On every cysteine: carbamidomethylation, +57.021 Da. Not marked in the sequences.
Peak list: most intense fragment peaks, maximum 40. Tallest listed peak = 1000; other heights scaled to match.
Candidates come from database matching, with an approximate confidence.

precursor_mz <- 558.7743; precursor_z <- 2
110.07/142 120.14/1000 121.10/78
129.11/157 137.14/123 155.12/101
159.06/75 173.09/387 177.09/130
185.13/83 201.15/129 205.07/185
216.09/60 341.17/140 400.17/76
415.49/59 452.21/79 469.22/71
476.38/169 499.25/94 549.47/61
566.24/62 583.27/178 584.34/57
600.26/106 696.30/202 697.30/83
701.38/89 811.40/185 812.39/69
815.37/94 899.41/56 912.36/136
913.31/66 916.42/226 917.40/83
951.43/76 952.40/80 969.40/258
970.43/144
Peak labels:
137.14 → y_1-H2O
155.12 → y_1
177.09 → a_2
205.07 → b_2
341.17 → y_3
452.21 → y_4-NH3
469.22 → y_4
476.38 → y_9-H2O 2+
566.24 → y_5-NH3
583.27 → y_5
584.34 → y_5 M+1
696.30 → y_6
697.30 → y_6 M+1
811.40 → y_7
812.39 → y_7 M+1
815.37 → b_8-H2O
912.36 → y_8
913.31 → y_8 M+1
951.43 → y_9-H2O
952.40 → y_9-NH3
969.40 → y_9
970.43 → y_9 M+1
Ranked matches: {"FGTDLNQGEK(+8)": "firm"}
Chemical formula: C41[13C]6H73N11[15N]2O18
Theoretical neutral mass: 1115.5339 Da
Mass error: +0.2 ppm
Taxon: Homo sapiens

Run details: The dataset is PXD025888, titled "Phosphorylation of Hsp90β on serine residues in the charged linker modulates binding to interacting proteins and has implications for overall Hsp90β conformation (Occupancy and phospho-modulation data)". Material from Homo sapiens was analysed. Spectra from Orbitrap Fusion. Fragments were measured at unit resolution, so match them within 0.5 m/z.